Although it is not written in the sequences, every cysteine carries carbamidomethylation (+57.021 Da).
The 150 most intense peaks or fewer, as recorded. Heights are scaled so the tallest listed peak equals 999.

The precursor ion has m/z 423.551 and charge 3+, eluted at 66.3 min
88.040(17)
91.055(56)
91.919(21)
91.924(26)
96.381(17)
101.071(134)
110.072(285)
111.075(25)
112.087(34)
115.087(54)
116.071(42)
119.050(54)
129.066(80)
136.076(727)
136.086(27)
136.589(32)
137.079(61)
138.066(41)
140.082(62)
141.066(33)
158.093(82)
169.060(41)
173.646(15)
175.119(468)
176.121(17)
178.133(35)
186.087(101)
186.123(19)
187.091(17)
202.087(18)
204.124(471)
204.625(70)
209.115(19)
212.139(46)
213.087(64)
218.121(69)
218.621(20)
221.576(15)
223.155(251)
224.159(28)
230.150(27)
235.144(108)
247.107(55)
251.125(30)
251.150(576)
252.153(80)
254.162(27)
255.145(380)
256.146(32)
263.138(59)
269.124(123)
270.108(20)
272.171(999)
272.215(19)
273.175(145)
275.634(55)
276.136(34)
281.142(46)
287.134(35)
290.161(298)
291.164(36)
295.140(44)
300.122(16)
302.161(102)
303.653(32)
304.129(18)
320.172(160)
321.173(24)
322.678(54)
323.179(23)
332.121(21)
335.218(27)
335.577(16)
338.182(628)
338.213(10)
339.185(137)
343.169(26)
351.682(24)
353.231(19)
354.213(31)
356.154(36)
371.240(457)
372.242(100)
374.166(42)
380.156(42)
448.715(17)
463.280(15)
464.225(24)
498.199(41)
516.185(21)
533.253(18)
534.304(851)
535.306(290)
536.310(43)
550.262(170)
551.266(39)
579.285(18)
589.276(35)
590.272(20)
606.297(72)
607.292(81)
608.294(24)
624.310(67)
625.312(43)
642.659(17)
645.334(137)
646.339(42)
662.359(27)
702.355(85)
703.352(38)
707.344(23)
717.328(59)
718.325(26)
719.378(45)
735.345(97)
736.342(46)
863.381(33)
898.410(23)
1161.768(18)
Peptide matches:
* HLSPDGQYVPR, probability 99%
PTMs: none | Calculated mass: 1267.6309 Da | Explained intensity: 74% | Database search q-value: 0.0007 | Neutral mass: 1267.631 Da | Stretches of unproven order: H1-L2
Fragment ions:
- y2+, 272.171
- y4+, 534.304
- imm(Y), 136.076
- b3+, 338.182
- b2+, 251.150
- y1+, 175.119
- y3+, 371.240
- y2-NH3+, 255.145
- y4+ isotope, 535.306
- imm(H), 110.072
- a2+, 223.155
- b5+, 550.262
- b3-H2O+, 320.172
- y2+ isotope, 273.175
- b3+ isotope, 339.185
- y5-NH3+, 645.334
- imm(Q), 101.071
- internal YV-CO, 235.144
- internal GQ, 186.087
- y3+ isotope, 372.242
- b7+, 735.345
- y6-NH3+, 702.355
- y1-NH3+, 158.093
- b2+ isotope, 252.153
- b4++, 218.121
- internal PD, 213.087
- imm(Y) isotope, 137.079
- internal YV, 263.138
- b7-H2O+, 717.328
- b5++, 275.634
- b7+ isotope, 736.342
- y6+, 719.378
- b6-H2O++, 295.140
- y4+ 2nd isotope, 536.310
- y5-NH3+ isotope, 646.339
- b5+ isotope, 551.266
- b6-H2O+, 589.276
- b5++ isotope, 276.136
- imm(R-NH3), 112.087
- y2++, 136.589
- y2-NH3+ isotope, 256.146
- y3-NH3+, 354.213
- a2+ isotope, 224.159
- y2-H2O+, 254.162
- y5+, 662.359
- imm(H) isotope, 111.075
- b3-H2O+ isotope, 321.173
- y6-NH3++, 351.682
- a7+, 707.344
- b8+, 898.410
- b4++ isotope, 218.621
- internal PDG, 270.108
- y3++, 186.123
- y3-H2O+, 353.231
- b4-H2O++, 209.115
- imm(D), 88.040
- y1+ isotope, 176.121
- internal GQ isotope, 187.091

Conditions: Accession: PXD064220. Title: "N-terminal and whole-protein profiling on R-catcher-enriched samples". The biological source of the sample is Homo sapiens. Enzyme used for proteolysis: trypsin. Acquisition details: instrument Q Exactive, fragmentation HCD.